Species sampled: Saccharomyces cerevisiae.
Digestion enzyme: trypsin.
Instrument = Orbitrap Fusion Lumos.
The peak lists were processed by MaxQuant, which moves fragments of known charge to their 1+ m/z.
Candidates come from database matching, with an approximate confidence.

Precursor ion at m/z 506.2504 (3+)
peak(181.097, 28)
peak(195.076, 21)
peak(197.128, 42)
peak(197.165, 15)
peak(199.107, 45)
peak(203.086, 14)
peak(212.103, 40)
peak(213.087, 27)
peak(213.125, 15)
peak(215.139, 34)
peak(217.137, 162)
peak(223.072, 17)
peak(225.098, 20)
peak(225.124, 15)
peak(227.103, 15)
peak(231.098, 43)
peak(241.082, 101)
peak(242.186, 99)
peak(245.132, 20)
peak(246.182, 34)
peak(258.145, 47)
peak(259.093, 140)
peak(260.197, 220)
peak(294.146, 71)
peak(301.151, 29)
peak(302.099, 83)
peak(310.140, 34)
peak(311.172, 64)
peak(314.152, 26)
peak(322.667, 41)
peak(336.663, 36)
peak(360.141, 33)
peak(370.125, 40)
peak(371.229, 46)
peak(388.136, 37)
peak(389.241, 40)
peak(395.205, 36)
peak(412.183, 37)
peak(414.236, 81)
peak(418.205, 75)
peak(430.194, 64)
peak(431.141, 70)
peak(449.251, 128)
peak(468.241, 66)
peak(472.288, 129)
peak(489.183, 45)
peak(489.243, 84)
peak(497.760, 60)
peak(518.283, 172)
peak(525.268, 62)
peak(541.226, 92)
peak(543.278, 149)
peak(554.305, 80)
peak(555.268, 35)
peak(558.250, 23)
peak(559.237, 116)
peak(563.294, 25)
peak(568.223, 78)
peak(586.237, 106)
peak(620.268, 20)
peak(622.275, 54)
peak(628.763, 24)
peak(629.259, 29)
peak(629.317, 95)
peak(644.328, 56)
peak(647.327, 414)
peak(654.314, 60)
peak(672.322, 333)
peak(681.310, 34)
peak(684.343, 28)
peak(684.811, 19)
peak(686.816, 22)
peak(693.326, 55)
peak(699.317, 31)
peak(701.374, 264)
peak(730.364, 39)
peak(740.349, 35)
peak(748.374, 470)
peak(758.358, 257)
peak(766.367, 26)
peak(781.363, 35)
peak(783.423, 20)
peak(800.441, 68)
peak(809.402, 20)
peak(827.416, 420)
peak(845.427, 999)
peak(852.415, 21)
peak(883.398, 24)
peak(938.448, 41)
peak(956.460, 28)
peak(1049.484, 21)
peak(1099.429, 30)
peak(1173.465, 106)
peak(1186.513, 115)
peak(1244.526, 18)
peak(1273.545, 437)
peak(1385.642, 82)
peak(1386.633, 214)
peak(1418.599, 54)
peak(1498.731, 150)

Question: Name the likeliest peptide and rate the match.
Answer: LKGDEEPTEEEIK
Confidence in the match: secure

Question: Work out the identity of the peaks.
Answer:
260.20,y2
389.24,y3
518.28,y4
647.33,y5
748.37,y6
845.43,y7
242.19,b2
414.24,b4
543.28,b5
672.32,b6
336.66,b6++
371.23,y3-H2O
629.32,y5-H2O
730.36,y6-H2O
827.42,y7-H2O
956.46,y8-H2O
1385.64,y12-H2O
1386.63,y12-NH3
693.33,y12-H2O++
199.11,b4-NH3++
525.27,b5-H2O
654.31,b6-H2O
852.42,b8-H2O
620.27,b11-H2O++
644.33,a6
213.09,TE-H2O internal
227.10,EP internal
231.10,TE internal
241.08,EE-H2O internal
259.09,EE internal
301.15,KGD internal
302.10,GDE internal
360.14,TEE internal
370.13,EEE-H2O internal
388.14,EEE internal
430.19,KGDE internal
431.14,GDEE internal
489.18,TEEE internal
586.24,PTEEE internal
699.32,PTEEEI internal

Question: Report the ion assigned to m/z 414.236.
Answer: You are looking at b4 at m/z 414.236, which corresponds to the first 4 residues (LKGD), charge 1+.

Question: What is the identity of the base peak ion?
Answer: The ion y7 accounts for m/z 845.427: the last 7 residues (PTEEEIK), charge 1+.

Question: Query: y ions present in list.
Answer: y2, y3, y4, y5, y6 and y7.